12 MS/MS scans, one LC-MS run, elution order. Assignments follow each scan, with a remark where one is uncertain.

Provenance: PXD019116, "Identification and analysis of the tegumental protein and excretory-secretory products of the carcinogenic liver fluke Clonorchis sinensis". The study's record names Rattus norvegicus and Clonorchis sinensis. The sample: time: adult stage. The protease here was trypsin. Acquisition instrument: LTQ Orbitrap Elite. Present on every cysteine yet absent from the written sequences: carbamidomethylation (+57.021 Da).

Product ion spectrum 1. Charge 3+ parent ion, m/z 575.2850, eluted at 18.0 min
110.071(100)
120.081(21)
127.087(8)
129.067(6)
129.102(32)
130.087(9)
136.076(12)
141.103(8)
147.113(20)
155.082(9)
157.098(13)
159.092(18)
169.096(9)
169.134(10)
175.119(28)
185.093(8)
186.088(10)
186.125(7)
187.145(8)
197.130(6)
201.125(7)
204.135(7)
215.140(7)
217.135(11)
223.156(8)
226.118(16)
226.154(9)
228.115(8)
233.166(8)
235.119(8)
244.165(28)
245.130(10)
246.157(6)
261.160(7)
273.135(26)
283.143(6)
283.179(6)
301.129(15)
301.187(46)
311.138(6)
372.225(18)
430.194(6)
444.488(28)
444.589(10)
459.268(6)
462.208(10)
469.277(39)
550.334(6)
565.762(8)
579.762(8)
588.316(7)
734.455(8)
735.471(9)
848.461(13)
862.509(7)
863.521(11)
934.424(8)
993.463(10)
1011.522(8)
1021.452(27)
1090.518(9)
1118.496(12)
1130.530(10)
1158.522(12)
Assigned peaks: 110.071 = H immonium, 120.081 = F immonium, 129.102 = y1-H2O, 130.087 = y1-NH3, 147.113 = y1, 157.098 = a2, 159.092 = W immonium, 185.093 = b2, 226.118 = internal-PAG, 226.154 = y2-H2O, 244.165 = y2, 283.179 = y3-H2O, 301.187 = y3, 372.225 = y4, 469.277 = y5, 1090.518 = a9, 1118.496 = b9
Rank 1: PSSMRPFWEHPAGPK - 99%
Elemental formula: C79H114N22O20S; Monoisotopic mass: 1722.8300 Da; Order not shown by the fragments: P1-S2, S3-E9

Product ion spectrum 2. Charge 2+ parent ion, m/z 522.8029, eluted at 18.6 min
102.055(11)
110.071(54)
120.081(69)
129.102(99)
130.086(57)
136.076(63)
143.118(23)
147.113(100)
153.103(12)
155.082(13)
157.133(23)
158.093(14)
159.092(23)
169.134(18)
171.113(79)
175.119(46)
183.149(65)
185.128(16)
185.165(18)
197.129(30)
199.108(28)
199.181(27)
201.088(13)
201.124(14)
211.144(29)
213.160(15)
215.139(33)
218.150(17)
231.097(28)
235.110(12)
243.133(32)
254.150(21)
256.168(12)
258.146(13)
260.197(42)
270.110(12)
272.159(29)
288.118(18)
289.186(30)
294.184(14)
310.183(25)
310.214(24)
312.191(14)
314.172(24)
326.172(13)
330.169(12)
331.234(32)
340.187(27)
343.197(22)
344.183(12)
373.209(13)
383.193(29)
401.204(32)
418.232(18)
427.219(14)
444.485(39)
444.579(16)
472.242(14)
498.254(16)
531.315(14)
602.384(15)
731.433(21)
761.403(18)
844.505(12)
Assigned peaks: 102.055 = E immonium, 129.102 = y1-H2O, 130.086 = y1-NH3, 143.118 = a2, 147.113 = y1, 153.103 = b2-H2O, 171.113 = b2, 201.124 = y2-NH3, 218.150 = y2, 272.159 = y3-NH3, 289.186 = y3, 314.172 = internal-LEA, 326.172 = internal-LTE-H2O, 344.183 = internal-LTE, 401.204 = y4-NH3, 418.232 = y4, 531.315 = y5, 761.403 = y7
Rank 1: LGLTELEAAK - 99%
Elemental formula: C46H81N11O16; Monoisotopic mass: 1043.5863 Da; Order not shown by the fragments: L1-G2, T4-E5

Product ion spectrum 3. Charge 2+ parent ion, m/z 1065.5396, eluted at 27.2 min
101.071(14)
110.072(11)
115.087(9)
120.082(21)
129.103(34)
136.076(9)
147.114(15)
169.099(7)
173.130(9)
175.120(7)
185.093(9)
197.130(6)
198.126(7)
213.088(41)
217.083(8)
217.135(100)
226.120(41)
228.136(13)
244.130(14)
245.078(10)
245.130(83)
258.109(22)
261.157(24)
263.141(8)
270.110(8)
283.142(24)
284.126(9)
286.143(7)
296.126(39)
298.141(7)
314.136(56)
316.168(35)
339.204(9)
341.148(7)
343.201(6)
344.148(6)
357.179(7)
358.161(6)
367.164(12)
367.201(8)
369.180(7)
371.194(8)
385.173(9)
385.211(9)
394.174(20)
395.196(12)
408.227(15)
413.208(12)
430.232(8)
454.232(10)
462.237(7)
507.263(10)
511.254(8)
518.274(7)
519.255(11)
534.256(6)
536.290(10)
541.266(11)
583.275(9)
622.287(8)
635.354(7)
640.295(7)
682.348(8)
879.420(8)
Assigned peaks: 101.071 = Q immonium, 120.082 = F immonium, 129.103 = y1-H2O, 147.114 = y1, 217.135 = a2, 244.130 = y2-NH3, 245.130 = b2, 261.157 = y2, 283.142 = internal-QGP, 284.126 = internal-APD, 296.126 = internal-PDT-H2O, 314.136 = internal-PDT, 316.168 = b3, 339.204 = internal-PQI, 344.148 = internal-DEV, 357.179 = internal-QID, 358.161 = internal-IDE, 385.173 = internal-APDT, 408.227 = y3, 413.208 = internal-PDTV, 454.232 = internal-PQID, 518.274 = y4-H2O, 519.255 = y4-NH3, 536.290 = y4, 541.266 = internal-PDTVQ, 583.275 = internal-PQIDE, 635.354 = y5, 682.348 = internal-PQIDEV, 879.420 = y7
Rank 1: PFAPDTVQGPQIDEVQFNK - 90%
Elemental formula: C96H144N24O31; Monoisotopic mass: 2129.0429 Da; Order not shown by the fragments: P1-F2, P4-I12, D13-E14

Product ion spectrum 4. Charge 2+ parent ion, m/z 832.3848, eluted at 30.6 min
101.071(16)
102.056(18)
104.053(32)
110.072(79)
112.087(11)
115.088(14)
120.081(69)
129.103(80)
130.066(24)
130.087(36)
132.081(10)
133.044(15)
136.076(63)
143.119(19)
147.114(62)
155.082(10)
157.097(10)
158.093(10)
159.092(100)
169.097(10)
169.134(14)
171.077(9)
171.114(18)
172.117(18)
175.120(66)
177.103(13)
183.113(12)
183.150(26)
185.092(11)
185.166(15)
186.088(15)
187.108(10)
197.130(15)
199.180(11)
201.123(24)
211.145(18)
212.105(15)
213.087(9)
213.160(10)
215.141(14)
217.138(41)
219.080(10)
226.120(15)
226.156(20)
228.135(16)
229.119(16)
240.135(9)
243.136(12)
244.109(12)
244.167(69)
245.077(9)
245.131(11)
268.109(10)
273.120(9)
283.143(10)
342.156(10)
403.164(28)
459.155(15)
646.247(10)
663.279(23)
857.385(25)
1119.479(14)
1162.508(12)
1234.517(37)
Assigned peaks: 102.056 = E immonium, 104.053 = M immonium, 112.087 = R-NH3 immonium, 120.081 = F immonium, 129.103 = y1-H2O, 130.087 = y1-NH3, 147.114 = y1, 159.092 = W immonium, 226.156 = y2-H2O, 244.167 = y2, 459.155 = internal-PMDD, 646.247 = b5-NH3, 663.279 = b5, 1119.479 = b9, 1234.517 = b10
Rank 1: FDDERIPMDDWPK - 75%

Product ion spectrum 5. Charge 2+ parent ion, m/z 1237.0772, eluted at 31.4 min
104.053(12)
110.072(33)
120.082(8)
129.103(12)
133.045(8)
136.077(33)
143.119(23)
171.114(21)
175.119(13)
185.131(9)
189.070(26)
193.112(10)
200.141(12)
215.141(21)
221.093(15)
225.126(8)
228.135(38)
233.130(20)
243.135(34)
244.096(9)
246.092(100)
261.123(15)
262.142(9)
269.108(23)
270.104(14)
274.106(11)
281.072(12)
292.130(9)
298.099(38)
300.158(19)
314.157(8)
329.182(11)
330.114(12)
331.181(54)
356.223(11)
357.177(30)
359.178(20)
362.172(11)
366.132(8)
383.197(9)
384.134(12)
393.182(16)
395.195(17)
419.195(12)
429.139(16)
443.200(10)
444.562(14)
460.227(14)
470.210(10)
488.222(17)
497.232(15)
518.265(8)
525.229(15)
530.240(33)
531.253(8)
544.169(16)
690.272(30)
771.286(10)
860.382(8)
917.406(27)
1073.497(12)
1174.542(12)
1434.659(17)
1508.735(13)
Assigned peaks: 104.053 = M immonium, 110.072 = H immonium, 129.103 = y1-H2O, 133.045 = C(cam) immonium, 136.077 = Y immonium, 189.070 = b2, 228.135 = internal-GGL, 246.092 = b3, 262.142 = y2, 274.106 = internal-ASD, 300.158 = internal-GLE, 331.181 = a4, 356.223 = internal-LEL, 357.177 = internal-GGLE, 359.178 = b4, 362.172 = internal-PYT, 366.132 = internal-SDY, 384.134 = internal-HMD, 393.182 = y3, 419.195 = internal-PYTG, 429.139 = internal-CHM, 460.227 = a5, 470.210 = b5-H2O, 488.222 = b5, 518.265 = internal-PYTGV, 530.240 = y4, 544.169 = internal-CHMD, 690.272 = y5, 860.382 = y7, 917.406 = y8, 1073.497 = y10, 1174.542 = y11, 1434.659 = y13
Rank 1: MGGLELASDYPYTGVGGICHMDK selected as M+2 - 99%
Elemental formula: C106H163N27O35S3; Monoisotopic mass: 2470.0967 Da; Order not shown by the fragments: M1-G2, L6-Y10, P11-Y12, G14-V15, G17-I18, D22-K23

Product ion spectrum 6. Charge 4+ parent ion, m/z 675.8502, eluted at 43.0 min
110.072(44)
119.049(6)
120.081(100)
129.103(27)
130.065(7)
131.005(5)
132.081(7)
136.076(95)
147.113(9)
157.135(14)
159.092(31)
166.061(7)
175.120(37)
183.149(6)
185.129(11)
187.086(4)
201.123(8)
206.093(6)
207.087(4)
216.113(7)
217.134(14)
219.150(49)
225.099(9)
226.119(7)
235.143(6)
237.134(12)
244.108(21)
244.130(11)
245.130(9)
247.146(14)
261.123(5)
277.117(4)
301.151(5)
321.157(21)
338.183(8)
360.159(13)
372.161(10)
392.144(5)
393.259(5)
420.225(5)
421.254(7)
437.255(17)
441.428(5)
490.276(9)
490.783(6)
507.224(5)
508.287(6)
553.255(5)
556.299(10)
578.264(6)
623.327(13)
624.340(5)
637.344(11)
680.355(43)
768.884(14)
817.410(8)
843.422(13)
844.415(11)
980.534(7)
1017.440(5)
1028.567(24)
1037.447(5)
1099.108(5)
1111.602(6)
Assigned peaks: 110.072 = H immonium, 120.081 = F immonium, 136.076 = Y immonium, 157.135 = a2, 159.092 = W immonium, 175.120 = y1, 185.129 = b2, 201.123 = internal-SI, 207.087 = internal-HS-H2O, 216.113 = internal-GW-CO, 217.134 = internal-FP-CO, 225.099 = internal-HS, 237.134 = internal-VH, 244.108 = internal-GW, 244.130 = internal-DK, 245.130 = internal-FP, 277.117 = internal-FE, 321.157 = y2-NH3, 338.183 = y2, 392.144 = internal-FED, 393.259 = a4, 420.225 = y3-NH3, 421.254 = b4, 437.255 = y3, 490.276 = b5-H2O, 508.287 = b5, 623.327 = y4, 637.344 = b6-H2O, 680.355 = y5, 843.422 = y6
Rank 1: AIVHSFPTGSIDKFEDIYGWVYR - 90%
Elemental formula: C128H182N30O35; Monoisotopic mass: 2699.3384 Da; Order not shown by the fragments: A1-I2, V3-H4, F6-I17

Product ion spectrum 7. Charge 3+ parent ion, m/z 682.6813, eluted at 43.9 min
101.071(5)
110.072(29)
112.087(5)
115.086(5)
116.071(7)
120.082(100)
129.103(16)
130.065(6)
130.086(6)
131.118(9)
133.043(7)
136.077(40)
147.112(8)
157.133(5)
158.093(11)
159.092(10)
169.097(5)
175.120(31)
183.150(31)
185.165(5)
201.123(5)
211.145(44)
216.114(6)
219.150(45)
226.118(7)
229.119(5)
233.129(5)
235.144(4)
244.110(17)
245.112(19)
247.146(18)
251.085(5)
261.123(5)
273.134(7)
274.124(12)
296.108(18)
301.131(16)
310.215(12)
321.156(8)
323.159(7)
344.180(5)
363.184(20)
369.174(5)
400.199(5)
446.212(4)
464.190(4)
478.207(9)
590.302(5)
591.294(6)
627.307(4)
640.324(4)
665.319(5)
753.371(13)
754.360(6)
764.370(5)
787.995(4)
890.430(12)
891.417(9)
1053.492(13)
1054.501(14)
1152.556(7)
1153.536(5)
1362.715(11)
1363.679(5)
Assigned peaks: 110.072 = H immonium, 112.087 = R-NH3 immonium, 120.082 = F immonium, 133.043 = C(cam) immonium, 136.077 = Y immonium, 158.093 = y1-NH3, 175.120 = y1, 183.150 = internal-PL-CO, 201.123 = internal-LN(deam)-CO, 211.145 = internal-PL, 219.150 = a2, 229.119 = internal-LN(deam), 233.129 = internal-YP-CO, 247.146 = b2, 261.123 = internal-YP, 273.134 = internal-YH-CO, 274.124 = internal-LC, 301.131 = internal-YH, 310.215 = internal-PLV, 363.184 = y3, 369.174 = y6-NH3++, 400.199 = internal-VYH, 446.212 = y7++, 478.207 = y4, 591.294 = y5, 665.319 = b5-H2O, 754.360 = y6, 891.417 = y7, 1153.536 = y9, 1363.679 = y11
Rank 1: FVLCYPLVYHYLN(deam)GMR - 65% / FVLCYPLVYHYLNGMR selected as M+1 - 25%
A deamidated peptide is hard to tell from a heavier isotope of the unmodified one.

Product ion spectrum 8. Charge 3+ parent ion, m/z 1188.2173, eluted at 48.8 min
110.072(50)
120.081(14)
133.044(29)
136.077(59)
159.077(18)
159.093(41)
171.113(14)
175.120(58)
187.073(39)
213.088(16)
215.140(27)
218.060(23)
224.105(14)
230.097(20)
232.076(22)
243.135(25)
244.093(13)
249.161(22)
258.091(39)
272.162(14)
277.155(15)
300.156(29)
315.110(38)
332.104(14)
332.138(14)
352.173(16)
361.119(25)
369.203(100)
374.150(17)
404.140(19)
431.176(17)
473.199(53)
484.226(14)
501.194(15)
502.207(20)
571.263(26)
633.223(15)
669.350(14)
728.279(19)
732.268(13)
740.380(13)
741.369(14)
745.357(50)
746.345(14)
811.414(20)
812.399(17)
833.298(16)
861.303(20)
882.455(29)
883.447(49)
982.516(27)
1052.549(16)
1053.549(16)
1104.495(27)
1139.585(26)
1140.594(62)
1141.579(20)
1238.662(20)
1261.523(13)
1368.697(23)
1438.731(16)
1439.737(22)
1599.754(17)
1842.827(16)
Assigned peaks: 110.072 = H immonium, 133.044 = C(cam) immonium, 136.077 = Y immonium, 159.077 = a2, 159.093 = W immonium, 171.113 = internal-AV, 175.120 = y1, 187.073 = b2, 215.140 = internal-EI-CO, 218.060 = internal-GC, 230.097 = internal-PC-CO, 232.076 = internal-CA, 243.135 = internal-EI, 244.093 = internal-EN, 249.161 = internal-IY-CO, 258.091 = internal-PC, 272.162 = a3, 277.155 = internal-IY, 300.156 = b3, 332.104 = internal-GCN, 352.173 = y3-NH3, 361.119 = internal-CAE, 369.203 = y3, 374.150 = internal-CNV, 404.140 = internal-CGW, 431.176 = internal-GCNV, 484.226 = y4, 501.194 = internal-PCGW, 571.263 = y5, 732.268 = internal-PCGWCA, 741.369 = y7, 812.399 = y8, 883.447 = y9, 982.516 = y10, 1053.549 = y11, 1140.594 = y12, 1261.523 = b12-NH3, 1368.697 = y14, 1439.737 = y15, 1599.754 = y16
Rank 1: GEIYAGCNVENAALPCGWCAEVSAVAAAVSN(deam)GHR selected as M+1 - 90%
Elemental formula: C149H229N45O51S3; Monoisotopic mass: 3560.5871 Da; Order not shown by the fragments: G1-E2, Y4-W18, E21-V22, A28-V29, G32-H33

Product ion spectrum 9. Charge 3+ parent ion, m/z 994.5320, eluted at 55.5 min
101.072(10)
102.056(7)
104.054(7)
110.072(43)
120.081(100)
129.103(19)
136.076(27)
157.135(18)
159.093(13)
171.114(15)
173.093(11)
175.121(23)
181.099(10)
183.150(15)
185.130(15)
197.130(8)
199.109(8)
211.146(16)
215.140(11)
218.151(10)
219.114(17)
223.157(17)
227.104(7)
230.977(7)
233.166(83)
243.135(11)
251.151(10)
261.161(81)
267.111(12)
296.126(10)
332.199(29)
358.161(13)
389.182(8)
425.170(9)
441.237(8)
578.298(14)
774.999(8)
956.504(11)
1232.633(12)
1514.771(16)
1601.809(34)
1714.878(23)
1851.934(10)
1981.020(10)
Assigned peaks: 101.072 = Q immonium, 102.056 = E immonium, 104.054 = M immonium, 110.072 = H immonium, 120.081 = F immonium, 136.076 = Y immonium, 157.135 = internal-AI-CO, 171.114 = internal-PT-CO, 175.121 = y1, 181.099 = internal-PT-H2O, 185.130 = internal-AI, 197.130 = internal-TI-H2O, 199.109 = internal-PT, 215.140 = internal-TI, 219.114 = internal-FA, 223.157 = internal-HI-CO, 233.166 = a2, 243.135 = internal-IE, 251.151 = internal-HI, 261.161 = b2, 332.199 = b3, 358.161 = internal-IED, 389.182 = internal-PQY, 441.237 = internal-PTIE, 956.504 = y7, 1232.633 = y9, 1514.771 = y12, 1601.809 = y13, 1714.878 = y14, 1851.934 = y15, 1981.020 = y16
Rank 1: LFAIEDPTIEHISGPQYIFNLYMLR selected as M+1 - 90%
Elemental formula: C140H210N32O38S; Monoisotopic mass: 2979.5205 Da; Order not shown by the fragments: L1-F2, I4-I9, G14-Q16, Y17-I18, F19-L24

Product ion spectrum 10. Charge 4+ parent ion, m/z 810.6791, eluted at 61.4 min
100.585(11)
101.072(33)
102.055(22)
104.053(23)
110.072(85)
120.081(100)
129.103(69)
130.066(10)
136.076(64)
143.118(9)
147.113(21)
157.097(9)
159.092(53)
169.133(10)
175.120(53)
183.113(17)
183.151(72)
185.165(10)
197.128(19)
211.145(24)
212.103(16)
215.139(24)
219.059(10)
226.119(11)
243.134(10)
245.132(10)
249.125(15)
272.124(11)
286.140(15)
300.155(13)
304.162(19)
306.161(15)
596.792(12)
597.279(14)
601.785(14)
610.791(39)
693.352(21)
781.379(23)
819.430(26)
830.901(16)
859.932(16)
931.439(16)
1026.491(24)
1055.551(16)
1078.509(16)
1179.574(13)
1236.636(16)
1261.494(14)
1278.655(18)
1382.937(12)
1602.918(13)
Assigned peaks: 102.055 = E immonium, 104.053 = M immonium, 110.072 = H immonium, 120.081 = F immonium, 159.092 = W immonium, 175.120 = y1, 245.132 = b2, 272.124 = internal-DVG, 304.162 = y2, 601.785 = b11-H2O++, 610.791 = b11++, 693.352 = y5, 781.379 = b14++, 1026.491 = y7, 1236.636 = y9
Rank 1: LMNHCLAVGSHILDVGAITPIFWLFEER selected as M+1 - 90%
Elemental formula: C149H228N38O39S2; Monoisotopic mass: 3237.6467 Da; Order not shown by the fragments: L1-M2, N3-H11, I12-D14, V15-T19, P20-I21, F22-W23, L24-E26

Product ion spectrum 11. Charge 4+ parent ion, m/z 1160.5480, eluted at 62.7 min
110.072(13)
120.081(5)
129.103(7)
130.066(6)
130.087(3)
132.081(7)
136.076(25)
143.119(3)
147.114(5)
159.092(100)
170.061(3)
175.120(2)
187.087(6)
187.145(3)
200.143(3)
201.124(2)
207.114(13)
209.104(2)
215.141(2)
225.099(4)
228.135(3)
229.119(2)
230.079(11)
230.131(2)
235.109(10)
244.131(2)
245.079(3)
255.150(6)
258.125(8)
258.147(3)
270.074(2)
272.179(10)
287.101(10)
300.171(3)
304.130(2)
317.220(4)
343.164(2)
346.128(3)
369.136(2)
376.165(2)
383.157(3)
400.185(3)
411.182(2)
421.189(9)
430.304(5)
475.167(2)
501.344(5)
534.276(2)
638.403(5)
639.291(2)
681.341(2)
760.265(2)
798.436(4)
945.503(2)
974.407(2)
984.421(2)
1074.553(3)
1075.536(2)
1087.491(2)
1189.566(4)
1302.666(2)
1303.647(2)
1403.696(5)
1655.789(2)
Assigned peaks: 110.072 = H immonium, 120.081 = F immonium, 129.103 = y1-H2O, 130.087 = y1-NH3, 136.076 = Y immonium, 147.114 = y1, 159.092 = W immonium, 187.145 = internal-IT-CO, 201.124 = internal-EV-CO, 207.114 = a2, 209.104 = internal-HA, 215.141 = internal-IT, 225.099 = internal-SH, 228.135 = internal-LN, 229.119 = internal-EV, 230.079 = internal-ND, 230.131 = internal-AW-CO, 235.109 = b2, 244.131 = internal-DK, 245.079 = internal-ED, 258.125 = internal-AW, 272.179 = internal-WL-CO, 287.101 = internal-NDG, 300.171 = internal-WL, 317.220 = y3, 343.164 = internal-LND, 346.128 = internal-TED, 369.136 = internal-CHA, 400.185 = internal-LNDG, 411.182 = internal-SHW, 421.189 = b3, 430.304 = y4, 475.167 = internal-TEDE, 501.344 = y5, 534.276 = b4, 638.403 = y6, 798.436 = y7, 945.503 = y8, 1074.553 = y9, 1189.566 = y10, 1302.666 = y11, 1403.696 = y12
Rank 1: YAWLNDGITEDEVSHWLDKYDLN(deam)GDGNITLDEFCHALGLK selected as M+1 - 50% / YAWLN(deam)DGITEDEVSHWLDKYDLNGDGNITLDEFCHALGLK selected as M+1 - 15% / YAWLNDGITEDEVSHWLDKYDLNGDGNITLDEFCHALGLK selected as M+2 - 10% / YAWLNDGITEDEVSHWLDKYDLNGDGN(deam)ITLDEFCHALGLK selected as M+1 - 10%
A deamidated peptide is hard to tell from a heavier isotope of the unmodified one.

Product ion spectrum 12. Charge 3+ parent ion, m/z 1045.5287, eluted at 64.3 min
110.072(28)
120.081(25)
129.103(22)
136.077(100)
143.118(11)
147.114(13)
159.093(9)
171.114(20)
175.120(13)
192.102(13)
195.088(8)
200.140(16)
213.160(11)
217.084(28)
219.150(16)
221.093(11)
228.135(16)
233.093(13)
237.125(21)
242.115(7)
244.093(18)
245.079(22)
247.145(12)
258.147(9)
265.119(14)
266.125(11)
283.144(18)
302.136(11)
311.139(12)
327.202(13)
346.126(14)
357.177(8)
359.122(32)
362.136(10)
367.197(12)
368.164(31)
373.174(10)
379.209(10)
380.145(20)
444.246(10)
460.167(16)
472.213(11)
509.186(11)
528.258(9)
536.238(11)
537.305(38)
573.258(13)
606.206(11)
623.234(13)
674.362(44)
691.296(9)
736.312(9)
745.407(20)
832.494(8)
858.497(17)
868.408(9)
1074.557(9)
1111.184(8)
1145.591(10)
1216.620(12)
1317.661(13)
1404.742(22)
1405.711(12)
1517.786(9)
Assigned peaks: 110.072 = H immonium, 120.081 = F immonium, 129.103 = y1-H2O, 136.077 = Y immonium, 143.118 = internal-GL-CO, 147.114 = y1, 171.114 = internal-GL, 195.088 = internal-HG, 200.140 = internal-NI-CO, 213.160 = internal-IV, 217.084 = internal-TD, 219.150 = internal-VF-CO, 221.093 = internal-YG, 228.135 = internal-NI, 237.125 = a2, 244.093 = internal-EN, 245.079 = internal-DE, 247.145 = internal-VF, 258.147 = internal-GLS, 265.119 = b2, 266.125 = internal-AHG, 283.144 = internal-FY-CO, 302.136 = internal-SDV, 311.139 = internal-FY, 327.202 = internal-NIV, 346.126 = internal-TDE, 357.177 = internal-ENI, 359.122 = internal-DEN, 362.136 = b3-H2O, 367.197 = y3, 373.174 = internal-GLSD, 379.209 = internal-IAHG, 380.145 = b3, 460.167 = internal-TDEN, 509.186 = b4, 537.305 = y5, 606.206 = b5-NH3, 623.234 = b5, 674.362 = y6, 736.312 = b6, 745.407 = y7, 858.497 = y8, 1074.557 = y10, 1145.591 = y11, 1216.620 = y12, 1317.661 = y13, 1517.786 = y15
Rank 1: YTDENIVFYGLSDVLSTAASEIAHGLGYK selected as M+1 - 99%
Elemental formula: C142H213N33O47; Monoisotopic mass: 3132.5292 Da; Order not shown by the fragments: Y1-T2, V7-V14, L15-S16, S20-E21, G25-L26, G27-Y28